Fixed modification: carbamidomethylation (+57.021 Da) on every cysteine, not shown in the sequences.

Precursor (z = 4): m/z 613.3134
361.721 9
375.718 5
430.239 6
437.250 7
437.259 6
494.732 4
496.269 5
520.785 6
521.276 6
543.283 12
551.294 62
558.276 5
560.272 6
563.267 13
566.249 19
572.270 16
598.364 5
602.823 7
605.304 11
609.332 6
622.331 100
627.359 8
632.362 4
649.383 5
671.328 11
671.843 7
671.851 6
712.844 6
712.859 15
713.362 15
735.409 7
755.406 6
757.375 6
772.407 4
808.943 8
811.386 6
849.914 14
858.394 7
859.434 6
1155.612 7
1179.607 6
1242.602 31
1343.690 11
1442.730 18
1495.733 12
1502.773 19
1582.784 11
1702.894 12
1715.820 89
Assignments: y3 (437.25), b8-H2O++ (494.73), y4 (551.29), b9-H2O++ (563.27), b4 (566.25), b9++ (572.27), y5-NH3 (605.30), y5 (622.33), b11++ (671.33), b12-H2O++ (712.86), b12-NH3++ (713.36), y6 (735.41), b13++ (757.38), b15++ (858.39), b10 (1242.60), b12 (1442.73), b13-H2O (1495.73), b14-H2O (1582.78), b15 (1715.82)
Leading candidate: HWQNPEITHVVTASDIANYVR
Estimated confidence: 0.99
Also possible: none
Modified residues: none
Calculated monoisotopic mass: 2449.2139 Da
Precursor mass error: +4.3 ppm
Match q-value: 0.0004
Observed mass: 2449.224 Da
Order not fixed by the main ion series: H1-N4, P5-H9, S14-D15, Y19-R21

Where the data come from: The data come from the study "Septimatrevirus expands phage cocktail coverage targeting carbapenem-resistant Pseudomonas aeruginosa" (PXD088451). Enzyme used for proteolysis: trypsin. MS/MS acquired on timsTOF HT.